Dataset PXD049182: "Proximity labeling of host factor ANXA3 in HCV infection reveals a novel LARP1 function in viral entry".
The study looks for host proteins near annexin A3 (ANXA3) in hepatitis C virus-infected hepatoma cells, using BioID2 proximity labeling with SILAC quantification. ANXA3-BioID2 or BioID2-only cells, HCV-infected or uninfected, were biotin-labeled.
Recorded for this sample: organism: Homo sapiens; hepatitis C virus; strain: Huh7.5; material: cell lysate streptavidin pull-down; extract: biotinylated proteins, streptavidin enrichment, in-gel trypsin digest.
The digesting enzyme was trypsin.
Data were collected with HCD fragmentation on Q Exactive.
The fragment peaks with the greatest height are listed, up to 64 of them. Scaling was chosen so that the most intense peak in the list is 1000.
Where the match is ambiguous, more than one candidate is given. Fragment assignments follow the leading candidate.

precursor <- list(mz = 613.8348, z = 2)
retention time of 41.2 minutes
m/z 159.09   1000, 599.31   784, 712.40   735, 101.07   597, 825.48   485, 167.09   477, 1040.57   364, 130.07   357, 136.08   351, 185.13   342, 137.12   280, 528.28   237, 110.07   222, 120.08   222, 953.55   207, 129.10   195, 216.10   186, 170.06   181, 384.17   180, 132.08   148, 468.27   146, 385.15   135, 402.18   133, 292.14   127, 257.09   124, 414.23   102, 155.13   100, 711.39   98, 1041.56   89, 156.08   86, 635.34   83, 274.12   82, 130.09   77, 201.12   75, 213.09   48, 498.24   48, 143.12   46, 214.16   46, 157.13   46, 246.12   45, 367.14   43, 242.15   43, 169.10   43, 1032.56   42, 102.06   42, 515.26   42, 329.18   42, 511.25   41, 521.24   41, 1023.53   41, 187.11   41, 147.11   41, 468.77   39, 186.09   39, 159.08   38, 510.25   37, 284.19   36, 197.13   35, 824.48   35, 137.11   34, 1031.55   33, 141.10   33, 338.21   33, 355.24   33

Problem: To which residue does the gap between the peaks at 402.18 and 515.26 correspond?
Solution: The gap comes to 113.08. The residue that fits is leucine or isoleucine (L/I), residue mass 113.08.

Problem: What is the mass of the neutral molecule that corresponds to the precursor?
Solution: That works out to 1225.655 Da: (m/z − 1.00728) × 2.

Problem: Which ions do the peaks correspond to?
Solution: y(1) +R[Label:13C(6)15N(4)] (185.13), y(4) +SAA (414.23), y(5) +N (528.28), y(6) +A (599.31), y(7) +L (712.40), y(8) +L (825.48), y(9) +Q (953.55), y(10) +S (1040.57), b(2) +WS (274.12), b(3) +Q (402.18), b(4) +L (515.26), y(5)-NH3 (511.25), y(9)-H2O 2+ (468.27), b(3)-H2O (384.17), b(3)-NH3 (385.15), b(4)-NH3 (498.24), a(2) (246.12), internal AN (186.09), internal QL-CO (214.16), internal SQ (216.10), internal QL (242.15), internal SQL (329.18), internal QLL (355.24), imm. Q (101.07), imm. W (159.09)

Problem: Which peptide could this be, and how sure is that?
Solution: WSQLLANSAAR[Label:13C(6)15N(4)] [0.90]